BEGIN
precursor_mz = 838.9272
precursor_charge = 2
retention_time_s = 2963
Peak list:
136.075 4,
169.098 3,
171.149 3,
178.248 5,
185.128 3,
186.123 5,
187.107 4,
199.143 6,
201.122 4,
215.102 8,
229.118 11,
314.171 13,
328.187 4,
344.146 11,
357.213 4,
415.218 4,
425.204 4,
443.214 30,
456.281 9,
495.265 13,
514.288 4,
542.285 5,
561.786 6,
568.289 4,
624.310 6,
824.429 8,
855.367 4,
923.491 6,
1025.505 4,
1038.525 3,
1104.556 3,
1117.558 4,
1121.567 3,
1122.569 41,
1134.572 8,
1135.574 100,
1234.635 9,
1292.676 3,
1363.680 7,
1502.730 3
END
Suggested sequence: VDVEVPDVSLEGPEGK[+8.0142] (99%)
Monoisotopic mass: 1675.8396 Da; Precursor mass error: +0.2 ppm; Share of listed intensity explained: 69%; Backbone bonds with an ion: 9 of 15; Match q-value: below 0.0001; Protein: Neuroblast differentiation-associated protein AHNAK (AHNAK, Q09666); Stretches of unproven order: V1-D2, S9-L10, G12-K16
Identified fragments:
  187.107 a(2)
  201.122 internal-SL
  215.102 b(2)
  229.118 internal-VE
  314.171 b(3)
  328.187 internal-VEV
  344.146 internal-DVE
  415.218 a(4)
  425.204 b(4)-18
  443.214 b(4)
  495.265 y(5)
  514.288 a(5)
  542.285 b(5)
  568.289 y(11)^2
  624.310 y(6)
  824.429 y(8)
  923.491 y(9)
  1038.525 y(10)
  1117.558 y(11)-18
  1135.574 y(11)
  1234.635 y(12)
  1363.680 y(13)

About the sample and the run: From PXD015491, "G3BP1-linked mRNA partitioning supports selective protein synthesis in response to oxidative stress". The specimen is from Homo sapiens. Experimental condition: strain: PC-3; material: cells; extract: streptavidin pull-down of APEX-biotinylated proteins; silac mix: light empty-vector APEX control and heavy APEX-G3BP1. The protease here was trypsin. Spectra from Orbitrap Fusion Lumos, fragmentation method HCD.